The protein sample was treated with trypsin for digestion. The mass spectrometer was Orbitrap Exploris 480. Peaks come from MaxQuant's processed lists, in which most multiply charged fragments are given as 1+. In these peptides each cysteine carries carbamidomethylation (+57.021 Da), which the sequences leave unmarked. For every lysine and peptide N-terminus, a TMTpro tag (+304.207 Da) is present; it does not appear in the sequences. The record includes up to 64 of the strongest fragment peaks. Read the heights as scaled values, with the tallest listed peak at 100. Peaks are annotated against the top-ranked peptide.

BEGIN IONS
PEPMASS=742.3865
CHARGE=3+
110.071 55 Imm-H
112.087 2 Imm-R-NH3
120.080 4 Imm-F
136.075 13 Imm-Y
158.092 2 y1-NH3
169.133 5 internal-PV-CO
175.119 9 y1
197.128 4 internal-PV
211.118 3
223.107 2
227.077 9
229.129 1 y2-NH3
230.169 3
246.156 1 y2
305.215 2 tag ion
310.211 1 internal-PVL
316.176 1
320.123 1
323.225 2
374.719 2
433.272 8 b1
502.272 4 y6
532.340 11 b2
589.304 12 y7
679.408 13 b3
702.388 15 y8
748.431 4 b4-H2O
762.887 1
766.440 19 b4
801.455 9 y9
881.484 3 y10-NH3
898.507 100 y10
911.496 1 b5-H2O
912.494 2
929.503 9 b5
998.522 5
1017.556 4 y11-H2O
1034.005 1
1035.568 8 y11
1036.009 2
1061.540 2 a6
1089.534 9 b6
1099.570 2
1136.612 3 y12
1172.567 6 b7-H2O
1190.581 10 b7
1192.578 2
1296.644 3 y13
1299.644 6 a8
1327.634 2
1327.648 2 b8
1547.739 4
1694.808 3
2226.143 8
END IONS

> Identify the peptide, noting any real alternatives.
QVFSYCTHPVLSGGAAAR
Estimated probability: 99%

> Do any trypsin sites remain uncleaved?
None were missed.

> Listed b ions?
b1, b2, b3, b4, b5, b6, b7 and b8.

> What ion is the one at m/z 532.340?
mz=532.340; ion=b2; description=the first 2 residues (QV), charge 1+

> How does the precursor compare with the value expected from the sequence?
Since the calculated m/z is 742.3867, the error works out to -0.3 ppm.